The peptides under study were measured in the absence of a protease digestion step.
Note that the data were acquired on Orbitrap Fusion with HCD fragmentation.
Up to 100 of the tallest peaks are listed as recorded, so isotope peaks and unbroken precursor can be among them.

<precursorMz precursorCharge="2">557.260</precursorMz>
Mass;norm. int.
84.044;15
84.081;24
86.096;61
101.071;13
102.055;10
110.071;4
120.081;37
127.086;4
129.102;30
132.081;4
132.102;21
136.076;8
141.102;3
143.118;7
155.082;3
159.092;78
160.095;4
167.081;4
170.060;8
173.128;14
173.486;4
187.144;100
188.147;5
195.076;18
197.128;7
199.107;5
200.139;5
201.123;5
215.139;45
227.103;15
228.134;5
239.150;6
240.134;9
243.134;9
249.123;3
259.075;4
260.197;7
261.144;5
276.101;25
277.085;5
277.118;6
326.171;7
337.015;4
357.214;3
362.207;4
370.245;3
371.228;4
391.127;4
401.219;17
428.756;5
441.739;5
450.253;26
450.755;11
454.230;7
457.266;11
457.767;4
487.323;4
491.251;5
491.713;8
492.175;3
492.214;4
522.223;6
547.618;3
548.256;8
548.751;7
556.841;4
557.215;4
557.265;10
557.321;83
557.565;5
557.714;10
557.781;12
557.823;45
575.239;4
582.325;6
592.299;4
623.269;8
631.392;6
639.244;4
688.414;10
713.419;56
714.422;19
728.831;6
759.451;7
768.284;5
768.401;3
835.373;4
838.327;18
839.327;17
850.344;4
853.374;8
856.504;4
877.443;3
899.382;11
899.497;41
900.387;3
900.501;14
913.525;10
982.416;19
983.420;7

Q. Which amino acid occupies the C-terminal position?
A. Residue: leucine or isoleucine (L/I).

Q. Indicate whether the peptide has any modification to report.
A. Affirmative: oxidation on M7.

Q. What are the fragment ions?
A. 187.144 a2; 86.096 L/I immonium; 215.139 b2; 120.081 F immonium; 132.102 y1; 982.416 b8; 84.044 E-18 immonium; 899.382 y7; 102.055 E immonium; 243.134 y2-18; 853.374 b7; 548.256 prec-18(2+); 623.269 y5; 983.420 b8+i; 197.128 b2-18; 522.223 y4; 491.251 b4; 261.144 y2; 188.147 a2+i; 362.207 b3; 835.373 b7-18; 391.127 internal NM(+15.99)E; 592.299 b5; 492.175 internal ETNM(+15.99); 900.387 y7+i

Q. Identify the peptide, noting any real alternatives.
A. TLFETNM(+15.99)EI
Confidence: 99%
Probably co-isolated: TLWPEVQKL, 2+, precursor 557.32. Ions: 260.197 y2; 401.219 b3; 487.323 y4; 713.419 y6; 899.497 y7